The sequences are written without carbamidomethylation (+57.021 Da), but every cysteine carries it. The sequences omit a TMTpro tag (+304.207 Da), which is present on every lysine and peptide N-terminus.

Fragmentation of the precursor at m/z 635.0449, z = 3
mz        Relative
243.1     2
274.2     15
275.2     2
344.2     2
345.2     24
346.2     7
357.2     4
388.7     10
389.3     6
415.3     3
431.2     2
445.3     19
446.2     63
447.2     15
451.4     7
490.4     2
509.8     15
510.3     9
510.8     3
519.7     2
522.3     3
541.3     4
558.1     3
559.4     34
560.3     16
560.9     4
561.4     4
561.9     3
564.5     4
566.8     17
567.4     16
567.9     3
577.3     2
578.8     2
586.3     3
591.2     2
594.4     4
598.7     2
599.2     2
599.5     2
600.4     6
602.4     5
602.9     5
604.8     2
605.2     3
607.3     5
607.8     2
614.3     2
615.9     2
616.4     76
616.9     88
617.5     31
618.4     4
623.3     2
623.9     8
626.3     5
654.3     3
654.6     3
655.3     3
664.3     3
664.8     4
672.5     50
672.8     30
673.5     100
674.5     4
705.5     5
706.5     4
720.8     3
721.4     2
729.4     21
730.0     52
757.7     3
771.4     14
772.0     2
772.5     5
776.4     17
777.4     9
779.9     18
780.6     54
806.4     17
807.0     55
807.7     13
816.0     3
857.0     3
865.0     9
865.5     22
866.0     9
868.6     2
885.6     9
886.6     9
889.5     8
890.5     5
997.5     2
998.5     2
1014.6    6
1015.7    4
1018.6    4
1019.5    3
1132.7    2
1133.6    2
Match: IGTEALENVLLTAVR
ID confidence: 0.99
Modifications: only the fixed ones; Calculated mass: 1902.1111 Da; Error: +0.9 ppm; Matched intensity: 45%; Bonds covered: 11 of 14; Protein: Tetratricopeptide repeat family (KY5_6582, A0A291QIG9)
Annotated peaks: 274.2 (y2); 345.2 (y3); 388.7 (b5²⁺); 445.3 (b6²⁺); 446.2 (y4); 447.2 (y4+i); 509.8 (b7²⁺); 541.3 (y5-H2O); 559.4 (y5); 560.3 (y5+i); 564.5 (y10²⁺); 566.8 (b8²⁺); 616.4 (b9²⁺); 672.5 (y6); 672.8 (b10²⁺); 705.5 (b4); 729.4 (b11²⁺); 776.4 (b5); 777.4 (b5+i); 779.9 (b12²⁺); 806.4 (b13-H2O²⁺); 865.0 (b14²⁺); 885.6 (y8); 889.5 (b6); 890.5 (b6+i); 1014.6 (y9); 1015.7 (y9+i); 1018.6 (b7); 1019.5 (b7+i); 1132.7 (b8)

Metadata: The origin of the sample is Streptomyces formicae. Conditions of this sample: material: whole-cell biomass; medium: SFM agar; time: 5 days growth. Digestion: trypsin. The mass spectrometer used was Orbitrap Eclipse, with CID as the fragmentation method. Fragment m/z values are accurate only to about 0.5.